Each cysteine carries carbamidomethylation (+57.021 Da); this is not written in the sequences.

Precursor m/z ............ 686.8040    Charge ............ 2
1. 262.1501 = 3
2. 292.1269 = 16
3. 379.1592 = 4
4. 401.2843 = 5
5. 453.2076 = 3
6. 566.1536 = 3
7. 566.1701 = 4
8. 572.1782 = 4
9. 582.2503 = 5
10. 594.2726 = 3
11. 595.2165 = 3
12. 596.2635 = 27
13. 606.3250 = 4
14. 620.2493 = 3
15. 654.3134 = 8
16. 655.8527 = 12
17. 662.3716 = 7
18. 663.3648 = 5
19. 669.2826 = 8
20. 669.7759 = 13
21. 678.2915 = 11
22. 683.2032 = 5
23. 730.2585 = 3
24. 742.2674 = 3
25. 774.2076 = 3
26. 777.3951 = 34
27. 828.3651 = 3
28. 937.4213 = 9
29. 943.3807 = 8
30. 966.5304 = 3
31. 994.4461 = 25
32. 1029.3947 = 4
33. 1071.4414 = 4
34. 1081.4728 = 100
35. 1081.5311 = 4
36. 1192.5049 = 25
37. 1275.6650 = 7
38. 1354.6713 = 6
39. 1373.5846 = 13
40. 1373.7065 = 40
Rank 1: YQSGCDCTIIR - near certain, 99%
Precursor error: +1.7 ppm
Cleavages seen: 6 of 10
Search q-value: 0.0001
Assignments:
y9: 1081.4728
y6: 777.3951
y10-H2O++: 596.2635
y10-NH3: 1192.5049
y8: 994.4461
b2: 292.1269
precursor-NH3++: 678.2915
y7: 937.4213
y5: 662.3716
y3: 401.2843
b3: 379.1592

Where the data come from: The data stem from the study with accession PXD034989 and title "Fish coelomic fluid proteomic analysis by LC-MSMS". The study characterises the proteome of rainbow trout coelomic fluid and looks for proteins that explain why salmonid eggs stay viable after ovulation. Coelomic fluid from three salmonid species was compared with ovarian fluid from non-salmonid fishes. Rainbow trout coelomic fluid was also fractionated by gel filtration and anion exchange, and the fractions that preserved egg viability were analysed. Protease for the digest: trypsin. The experiment used timsTOF Pro as its mass spectrometer.